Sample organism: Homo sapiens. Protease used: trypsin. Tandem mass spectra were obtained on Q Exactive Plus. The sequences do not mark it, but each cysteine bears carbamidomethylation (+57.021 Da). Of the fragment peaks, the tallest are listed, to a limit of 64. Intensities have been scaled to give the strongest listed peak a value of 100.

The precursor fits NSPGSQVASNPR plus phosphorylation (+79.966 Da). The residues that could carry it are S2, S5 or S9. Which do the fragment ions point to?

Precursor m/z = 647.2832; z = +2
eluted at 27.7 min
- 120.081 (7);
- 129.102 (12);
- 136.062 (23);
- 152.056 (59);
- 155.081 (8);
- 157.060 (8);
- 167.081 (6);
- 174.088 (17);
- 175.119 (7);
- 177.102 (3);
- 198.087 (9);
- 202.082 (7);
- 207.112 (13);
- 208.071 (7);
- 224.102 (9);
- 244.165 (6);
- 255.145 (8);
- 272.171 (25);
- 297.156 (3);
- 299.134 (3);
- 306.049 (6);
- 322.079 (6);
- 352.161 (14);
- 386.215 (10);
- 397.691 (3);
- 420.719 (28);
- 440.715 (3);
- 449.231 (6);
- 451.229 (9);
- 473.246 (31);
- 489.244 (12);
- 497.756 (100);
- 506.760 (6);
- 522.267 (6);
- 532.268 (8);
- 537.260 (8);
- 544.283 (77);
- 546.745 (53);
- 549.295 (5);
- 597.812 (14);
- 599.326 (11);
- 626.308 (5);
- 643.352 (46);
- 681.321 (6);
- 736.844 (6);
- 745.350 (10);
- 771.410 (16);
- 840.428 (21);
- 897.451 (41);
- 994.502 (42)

Position of the modification: S5. Written out: NSPGS[+79.9663]QVASNPR. Putting the modification on S5 matches b2 at 202.082, b3 at 299.134 and y10^2+ at 546.745; putting it on S2 does not. The assignment to S5 agrees with y4 at 473.246, y5 at 544.283 and y6 at 643.352, while the assignment to S9 does not.

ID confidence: very strong, 99%
Marked peaks:
y10-H3PO4^2+: 497.756
y5: 544.283
y10^2+: 546.745
y6: 643.352
y10-H3PO4: 994.502
y9-H3PO4: 897.451
y4: 473.246
y8-H3PO4^2+: 420.719
y2: 272.171
y8-H3PO4: 840.428
a2: 174.088
y7: 771.410
y3: 386.215
internal PG: 155.081
y2-NH3: 255.145
y1: 175.119
b2: 202.082
y9-H3PO4^2+: 449.231
internal PGS[+79.9663]: 322.079
b3: 299.134